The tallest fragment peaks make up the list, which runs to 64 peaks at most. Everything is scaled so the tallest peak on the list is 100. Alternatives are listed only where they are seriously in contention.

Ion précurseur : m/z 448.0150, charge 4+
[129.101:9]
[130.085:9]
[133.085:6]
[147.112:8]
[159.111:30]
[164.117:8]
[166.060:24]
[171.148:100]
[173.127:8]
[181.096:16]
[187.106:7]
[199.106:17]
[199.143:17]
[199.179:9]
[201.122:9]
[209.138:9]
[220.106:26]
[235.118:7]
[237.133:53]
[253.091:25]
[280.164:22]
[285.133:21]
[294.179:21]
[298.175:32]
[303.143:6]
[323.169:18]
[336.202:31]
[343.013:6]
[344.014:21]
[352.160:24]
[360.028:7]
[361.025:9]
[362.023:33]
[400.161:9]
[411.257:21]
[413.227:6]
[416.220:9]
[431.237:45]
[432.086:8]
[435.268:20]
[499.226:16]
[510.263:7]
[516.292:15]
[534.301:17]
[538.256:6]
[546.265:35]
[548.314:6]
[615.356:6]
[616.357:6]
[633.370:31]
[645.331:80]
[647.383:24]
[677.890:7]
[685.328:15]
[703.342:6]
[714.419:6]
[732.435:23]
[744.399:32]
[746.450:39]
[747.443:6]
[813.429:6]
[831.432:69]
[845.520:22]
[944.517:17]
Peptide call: VVVHPTVLLSVVDHFK
Reliability: firm, 99%
Not ruled out: none
Modifications: none; Chemical formula: C85H137N21O21; Calculated mass: 1788.0298 Da; Precursor mass error: +0.6 ppm; Backbone bonds with an ion: 12 of 15; Measured neutral mass: 1788.031 Da; Order not fixed by the main ion series: V3-H4, P5-T6
Peak assignments:
129.101 y1-H2O
130.085 y1-NH3
147.112 y1
159.111 int SV-CO
171.148 a2
173.127 int TV-CO
181.096 int PT-H2O
187.106 int SV
199.106 int PT
199.143 b2
201.122 int TV
209.138 int VH-CO
235.118 int HP
237.133 int VH
253.091 int DH
280.164 int PTV-H2O
285.133 int HF
294.179 y2
298.175 int PTV
323.169 y5++
336.202 int VVH
352.160 int VDH
400.161 int DHF
411.257 int PTVL
413.227 y3-H2O
416.220 y7++
431.237 y3
435.268 b4
499.226 int VDHF
546.265 y4
548.314 b15+++
615.356 b6-H2O
633.370 b6
645.331 y5
677.890 y12++
714.419 b7-H2O
732.435 b7
744.399 y6
813.429 y7-H2O
831.432 y7
845.520 b8
944.517 y8

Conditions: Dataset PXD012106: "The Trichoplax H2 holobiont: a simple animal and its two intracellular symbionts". Organism: Trichoplax sp. H2. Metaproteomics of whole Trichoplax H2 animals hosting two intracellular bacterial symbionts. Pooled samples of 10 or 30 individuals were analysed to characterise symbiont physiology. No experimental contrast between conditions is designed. Sample conditions: material: whole animals. The protease here was trypsin. The instrument was Q Exactive, and the fragmentation method was HCD.